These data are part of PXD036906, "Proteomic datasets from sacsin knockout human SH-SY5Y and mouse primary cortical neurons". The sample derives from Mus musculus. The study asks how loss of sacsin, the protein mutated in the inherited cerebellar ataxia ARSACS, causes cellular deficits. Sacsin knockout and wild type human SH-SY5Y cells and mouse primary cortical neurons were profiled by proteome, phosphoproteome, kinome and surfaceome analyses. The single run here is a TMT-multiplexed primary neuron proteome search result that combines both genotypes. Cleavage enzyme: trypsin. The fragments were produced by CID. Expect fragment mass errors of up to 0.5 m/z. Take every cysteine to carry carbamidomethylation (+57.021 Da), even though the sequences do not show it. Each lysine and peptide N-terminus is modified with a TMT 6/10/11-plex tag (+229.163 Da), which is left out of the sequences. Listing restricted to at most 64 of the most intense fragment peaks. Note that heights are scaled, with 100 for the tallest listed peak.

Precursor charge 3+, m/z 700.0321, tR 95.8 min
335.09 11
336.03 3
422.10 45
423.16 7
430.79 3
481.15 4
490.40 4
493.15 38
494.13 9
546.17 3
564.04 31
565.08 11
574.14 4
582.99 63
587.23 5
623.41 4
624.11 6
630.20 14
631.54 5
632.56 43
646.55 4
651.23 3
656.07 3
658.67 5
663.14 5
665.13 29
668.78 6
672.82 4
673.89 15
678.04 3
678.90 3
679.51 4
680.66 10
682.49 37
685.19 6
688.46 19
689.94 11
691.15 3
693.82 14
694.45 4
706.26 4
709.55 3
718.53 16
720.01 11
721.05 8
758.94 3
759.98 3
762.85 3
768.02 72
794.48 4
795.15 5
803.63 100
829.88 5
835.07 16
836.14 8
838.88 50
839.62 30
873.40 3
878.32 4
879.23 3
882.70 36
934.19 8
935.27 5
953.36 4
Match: IYSITATNAVDGVAASCR, probability 99%
Mods: only the fixed ones | Formula: C86[13C]4H149N24[15N]O30S | Monoisotopic mass: 2097.0727 Da | Precursor mass error: +0.8 ppm | Intensity explained: 67% | Bond coverage: 9 of 17 | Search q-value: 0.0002 | Protein: Endosome/lysosome-associated apoptosis and autophagy regulator family member 2 (Elapor2, Q3UZV7) | Residues whose order the peaks leave open: I1-I4, T5-A9, C17-R18
Fragment ions: 803.63 b14²⁺ | 768.02 b13²⁺ | 582.99 b9²⁺ | 838.88 b15²⁺ | 422.10 y3 | 632.56 b10²⁺ | 493.15 y4 | 882.70 b16²⁺ | 564.04 y5 | 835.07 y8 | 718.53 b12²⁺ | 720.01 y7 | 565.08 y5 M+1 | 335.09 y2 | 689.94 b11²⁺ | 680.66 b11-H2O²⁺ | 494.13 y4 M+1 | 836.14 y8 M+1 | 934.19 y9 | 423.16 y3 M+1 | 935.27 y9 M+1 | 663.14 y6 | 706.26 b4